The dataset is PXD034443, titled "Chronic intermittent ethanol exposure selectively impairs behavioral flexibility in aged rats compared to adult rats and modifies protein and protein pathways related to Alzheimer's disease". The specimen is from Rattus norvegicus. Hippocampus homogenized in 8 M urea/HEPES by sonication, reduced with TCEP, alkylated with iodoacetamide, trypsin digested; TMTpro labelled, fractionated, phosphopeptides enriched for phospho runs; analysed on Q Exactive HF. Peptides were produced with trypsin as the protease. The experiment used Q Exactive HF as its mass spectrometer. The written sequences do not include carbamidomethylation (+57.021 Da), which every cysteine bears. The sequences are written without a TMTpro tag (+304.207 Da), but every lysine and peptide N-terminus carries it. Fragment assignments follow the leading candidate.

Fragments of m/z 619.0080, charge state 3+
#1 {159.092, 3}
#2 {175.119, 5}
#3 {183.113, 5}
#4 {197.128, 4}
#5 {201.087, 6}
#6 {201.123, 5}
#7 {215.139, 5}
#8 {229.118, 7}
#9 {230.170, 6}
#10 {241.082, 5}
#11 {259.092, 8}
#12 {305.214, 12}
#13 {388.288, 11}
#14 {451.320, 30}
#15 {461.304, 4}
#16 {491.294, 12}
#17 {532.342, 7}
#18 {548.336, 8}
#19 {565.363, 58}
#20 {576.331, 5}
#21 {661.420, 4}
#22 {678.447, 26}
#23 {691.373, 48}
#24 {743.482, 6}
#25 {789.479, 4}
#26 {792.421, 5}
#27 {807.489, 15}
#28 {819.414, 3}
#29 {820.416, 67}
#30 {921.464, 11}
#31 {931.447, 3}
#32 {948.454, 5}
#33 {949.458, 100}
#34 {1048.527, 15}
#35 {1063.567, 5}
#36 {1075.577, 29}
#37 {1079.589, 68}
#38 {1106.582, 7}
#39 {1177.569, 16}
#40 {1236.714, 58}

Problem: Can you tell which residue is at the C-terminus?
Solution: K (lysine).

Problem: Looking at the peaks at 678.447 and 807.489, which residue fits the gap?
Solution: Gap 129.042: glutamate (E), residue mass 129.043.

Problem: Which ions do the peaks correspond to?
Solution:
y1 +K 451.320
y2 +N 565.363
y3 +L 678.447
y4 +E 807.489
b1 +W 491.294
b3 +EA 691.373
b4 +E 820.416
b5 +E 949.458
b6 +V 1048.527
b7 +E 1177.569
y2-NH3 548.336
y3-NH3 661.420
y4-H2O 789.479
b5-H2O 931.447
a4 792.421
a5 921.464
int(EA) 201.087
int(EV-CO) 201.123
int(EV) 229.118
int(EE-H2O) 241.082
int(EE) 259.092
imm W 159.092
intact tag 305.214

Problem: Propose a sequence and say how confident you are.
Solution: {"WEAEEVELNK": "high"}